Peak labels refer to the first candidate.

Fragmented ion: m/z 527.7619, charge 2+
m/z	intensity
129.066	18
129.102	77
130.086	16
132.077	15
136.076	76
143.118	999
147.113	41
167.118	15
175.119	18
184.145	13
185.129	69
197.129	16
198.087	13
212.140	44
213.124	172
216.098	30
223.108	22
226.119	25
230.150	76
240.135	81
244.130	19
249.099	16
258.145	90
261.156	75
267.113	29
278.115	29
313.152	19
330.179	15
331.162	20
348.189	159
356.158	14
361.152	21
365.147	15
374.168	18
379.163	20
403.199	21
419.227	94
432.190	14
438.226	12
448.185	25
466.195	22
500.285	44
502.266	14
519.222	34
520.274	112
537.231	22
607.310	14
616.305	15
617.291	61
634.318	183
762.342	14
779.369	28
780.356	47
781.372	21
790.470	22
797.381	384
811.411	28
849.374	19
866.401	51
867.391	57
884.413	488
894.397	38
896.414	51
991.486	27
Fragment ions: 147.113 (y1+), 261.156 (y2+), 348.189 (y3+), 419.227 (y4+), 520.274 (y5+), 634.318 (y6+), 797.381 (y7+), 884.413 (y8+), 258.145 (b2+), 129.102 (y1-H2O+), 130.086 (y1-NH3+), 244.130 (y2-NH3+), 330.179 (y3-H2O+), 331.162 (y3-NH3+), 502.266 (y5-H2O+), 616.305 (y6-H2O+), 617.291 (y6-NH3+), 779.369 (y7-H2O+), 780.356 (y7-NH3+), 866.401 (y8-H2O+), 867.391 (y8-NH3+), 240.135 (b2-H2O+), 403.199 (b3-H2O+), 143.118 (a1+), 230.150 (a2+), 198.087 (int(NT-H2O)), 216.098 (int(NT)), 278.115 (int(YN)), 361.152 (int(YNT-H2O)), 365.147 (int(SYN)), 374.168 (int(NTAS)), 379.163 (int(YNT)), 466.195 (int(SYNT)), 136.076 (imm(Y))
Candidates:
* [Carbamidomethyl]-LSYNTASNK: 70%
* anything else: 30%
Measured neutral mass: 1053.509 Da

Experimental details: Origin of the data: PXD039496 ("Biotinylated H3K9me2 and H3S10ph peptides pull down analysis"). Sample species: Mus musculus. Conditions of this sample: strain: EGFP-SSC cell line; material: spermatogonial stem cell lysate; treatment: H3S10ph peptide bait; time: 48 h differentiation co-culture; extract: biotin-streptavidin peptide pull-down, on-bead digest. Protease used: trypsin. Instrument used: Orbitrap Fusion Lumos. Where isotope peaks gave a fragment's charge, it was converted to its singly charged m/z.